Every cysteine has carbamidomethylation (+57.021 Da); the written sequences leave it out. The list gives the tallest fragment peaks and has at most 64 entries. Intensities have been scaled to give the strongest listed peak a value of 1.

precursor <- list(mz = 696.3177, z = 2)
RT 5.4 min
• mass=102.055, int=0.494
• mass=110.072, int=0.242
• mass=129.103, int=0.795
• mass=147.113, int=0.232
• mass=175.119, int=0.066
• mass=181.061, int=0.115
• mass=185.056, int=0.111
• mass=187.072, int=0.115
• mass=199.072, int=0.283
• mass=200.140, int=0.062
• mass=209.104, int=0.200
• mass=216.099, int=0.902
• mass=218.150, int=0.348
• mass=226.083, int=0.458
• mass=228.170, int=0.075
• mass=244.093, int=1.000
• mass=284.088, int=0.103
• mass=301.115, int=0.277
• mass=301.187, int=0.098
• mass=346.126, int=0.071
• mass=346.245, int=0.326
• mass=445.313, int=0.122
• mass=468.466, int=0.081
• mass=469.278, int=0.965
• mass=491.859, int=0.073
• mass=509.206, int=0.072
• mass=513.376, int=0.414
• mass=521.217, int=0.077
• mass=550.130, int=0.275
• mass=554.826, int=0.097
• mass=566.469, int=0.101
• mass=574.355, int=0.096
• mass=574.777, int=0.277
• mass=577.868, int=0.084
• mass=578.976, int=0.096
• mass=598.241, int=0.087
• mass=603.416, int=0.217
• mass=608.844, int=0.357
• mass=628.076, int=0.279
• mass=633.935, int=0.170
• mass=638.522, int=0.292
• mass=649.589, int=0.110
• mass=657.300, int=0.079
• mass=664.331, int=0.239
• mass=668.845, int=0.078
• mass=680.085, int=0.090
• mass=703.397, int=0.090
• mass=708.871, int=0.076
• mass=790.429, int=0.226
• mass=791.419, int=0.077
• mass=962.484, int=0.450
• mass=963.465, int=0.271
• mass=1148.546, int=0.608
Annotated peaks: y1 +K (147.113), y2 +A (218.150), y3 +K (346.245), y4 +V (445.313), y5 +E (574.355), y6 +E (703.397), y7 +S (790.429), y9 +GD (962.484), y11 +GE (1148.546), y11++ (574.777), b2 +NE (244.093), b3 +G (301.115), y1-H2O (129.103), y2-H2O (200.140), b2-H2O (226.083), b3-NH3 (284.088), a2 (216.099), internal-EG (187.072), internal-VK (228.170), internal-SEE (346.126), immonium E (102.055)
Candidate sequences:
#1 NEGEGDSEEVKAK (confidence 99%)
Modifications: none | Theoretical neutral mass: 1390.6212 Da | Precursor error: -0.3 ppm | Backbone bonds with an ion: 10 of 12 | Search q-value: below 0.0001 | From protein: CAAX prenyl protease 1 homolog (Zmpste24, Q80W54) | Protein positions: 304-316 | Observed mass: 1390.621 Da

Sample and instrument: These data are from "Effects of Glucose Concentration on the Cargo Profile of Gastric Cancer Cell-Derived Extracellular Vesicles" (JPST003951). Origin (species): Mus musculus. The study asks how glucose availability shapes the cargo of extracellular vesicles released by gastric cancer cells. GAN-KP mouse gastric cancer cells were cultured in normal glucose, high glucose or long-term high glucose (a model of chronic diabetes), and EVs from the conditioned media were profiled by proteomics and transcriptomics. Experimental condition: strain: GAN-KP gastric cancer cells; material: extracellular vesicles from conditioned medium. Peptides were generated by digestion with trypsin. Mass spectrometer used: Q Exactive.